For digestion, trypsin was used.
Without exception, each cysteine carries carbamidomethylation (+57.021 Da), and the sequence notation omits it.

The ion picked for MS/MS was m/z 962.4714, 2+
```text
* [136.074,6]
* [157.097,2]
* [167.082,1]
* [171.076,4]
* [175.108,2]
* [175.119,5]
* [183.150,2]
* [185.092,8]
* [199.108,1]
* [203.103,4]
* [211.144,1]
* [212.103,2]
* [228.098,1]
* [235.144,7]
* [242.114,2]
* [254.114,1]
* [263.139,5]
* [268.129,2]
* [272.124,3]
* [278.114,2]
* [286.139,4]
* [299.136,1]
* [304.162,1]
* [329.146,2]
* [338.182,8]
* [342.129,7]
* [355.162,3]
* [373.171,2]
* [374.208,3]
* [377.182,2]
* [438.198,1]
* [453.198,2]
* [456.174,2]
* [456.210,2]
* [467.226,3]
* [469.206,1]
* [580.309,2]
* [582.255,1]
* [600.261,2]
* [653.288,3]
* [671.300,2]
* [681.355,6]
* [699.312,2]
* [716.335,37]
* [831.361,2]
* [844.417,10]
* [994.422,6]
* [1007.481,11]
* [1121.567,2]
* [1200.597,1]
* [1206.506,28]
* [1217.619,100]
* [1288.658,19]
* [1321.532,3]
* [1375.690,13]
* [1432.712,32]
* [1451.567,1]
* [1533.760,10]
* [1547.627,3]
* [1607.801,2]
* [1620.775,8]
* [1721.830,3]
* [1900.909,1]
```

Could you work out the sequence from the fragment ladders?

Given a precursor m/z of 962.4714 and a charge of 2+, the neutral mass equals 1922.928 Da.

Reading the y ions from the C-terminus, with water plus a proton (19.018) as the start:
y1 175.119: +156.101 = R
y2 338.182: +163.063 = Y
y3 467.226: +129.044 = E
y4 580.309: +113.083 = L/I
y5 681.355: +101.046 = T
y6 844.417: +163.062 = Y
y7 1007.481: +163.064 = Y
y9 1217.619: +210.138 = a gap that could be L/I + P
y10 1288.658: +71.039 = A
y11 1375.690: +87.032 = S
y12 1432.712: +57.022 = G
y13 1533.760: +101.048 = T
y15 1721.830: +188.070 = a gap that could be G + M, or S + T
Subtracting the last y ion from MH+: 202.11 = perhaps T + T

Result: <gap 202.11><gap 188.070>TGSA<gap 210.138>YYTLEYR, incomplete where a mass is shown. Leu and Ile weigh the same, so both are written L.

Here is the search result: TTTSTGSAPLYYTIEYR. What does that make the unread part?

TT weighs 202.095, for the gap of 202.11.
TS weighs 188.080, for the gap of 188.070.
PL weighs 210.137, for the gap of 210.138.
The whole peptide comes to 1922.926 Da, against 1922.928 measured.

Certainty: very strong
Matched peaks:
y9	1217.619
y12	1432.712
y10	1288.658
y11	1375.690
y7	1007.481
y6	844.417
y13	1533.760
y2	338.182
b2-H2O	185.092
immonium Y	136.074
y5	681.355
y1	175.119
b3-H2O	286.139
b2	203.103
y3	467.226
y15	1721.830
int. PLY	374.208
a2	175.108
y4	580.309
b4-H2O	373.171
int. PL-CO	183.150
y9-NH3	1200.597
int. PL	211.144
Another precursor seems to contribute: VYNPEDPDYDPWEER (2+), giving b2 263.139, y2 304.162, b3 377.182, y5 716.335, y6 831.361, y7 994.422, y9 1206.506, y10 1321.532, y12 1547.627